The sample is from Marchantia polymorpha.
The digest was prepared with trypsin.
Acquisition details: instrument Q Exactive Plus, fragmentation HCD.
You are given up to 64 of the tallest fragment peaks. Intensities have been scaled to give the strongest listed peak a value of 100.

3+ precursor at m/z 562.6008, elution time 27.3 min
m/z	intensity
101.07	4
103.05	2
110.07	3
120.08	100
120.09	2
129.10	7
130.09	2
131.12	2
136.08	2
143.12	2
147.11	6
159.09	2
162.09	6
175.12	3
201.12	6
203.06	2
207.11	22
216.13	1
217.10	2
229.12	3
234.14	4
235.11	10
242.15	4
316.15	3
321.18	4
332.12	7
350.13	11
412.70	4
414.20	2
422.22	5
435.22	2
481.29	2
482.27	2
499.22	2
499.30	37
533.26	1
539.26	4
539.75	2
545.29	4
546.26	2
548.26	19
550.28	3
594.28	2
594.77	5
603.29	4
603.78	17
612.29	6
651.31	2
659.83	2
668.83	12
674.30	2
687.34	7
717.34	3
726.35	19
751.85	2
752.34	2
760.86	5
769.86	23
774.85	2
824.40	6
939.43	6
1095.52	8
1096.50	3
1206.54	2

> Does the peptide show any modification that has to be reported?
None to report.

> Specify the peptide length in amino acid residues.
15 residues in total.

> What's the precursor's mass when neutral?
From (m/z − 1.00728) × 3 we get 1684.781 Da.

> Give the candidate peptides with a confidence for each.
FSDLQGVDHHQTSSK
Estimated probability: 99%

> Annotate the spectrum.
101.07 → imm Q
110.07 → imm H
120.08 → imm F
129.10 → y1-18
130.09 → y1-17
147.11 → y1
201.12 → internal DL-28
203.06 → internal SD
207.11 → a2
216.13 → y2-18
217.10 → b2-18
229.12 → internal DL
234.14 → y2
235.11 → b2
242.15 → internal LQ
316.15 → internal SDL
321.18 → y3
332.12 → b3-18
350.13 → b3
412.70 → y7^2
414.20 → internal DLQG
422.22 → y4
533.26 → y5-17
539.26 → y10-18^2
539.75 → y10-17^2
548.26 → y10^2
550.28 → y5
603.29 → y11-18^2
603.78 → y11-17^2
612.29 → y11^2
659.83 → y12-18^2
668.83 → y12^2
674.30 → b12-18^2
687.34 → y6
717.34 → y13-18^2
726.35 → y13^2
760.86 → y14-18^2
769.86 → y14^2
824.40 → y7
939.43 → y8
1095.52 → y10
1206.54 → y11-17

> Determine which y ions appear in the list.
y1, y2, y3, y4, y5, y6, y7, y8, y10, y11, y12, y13 and y14.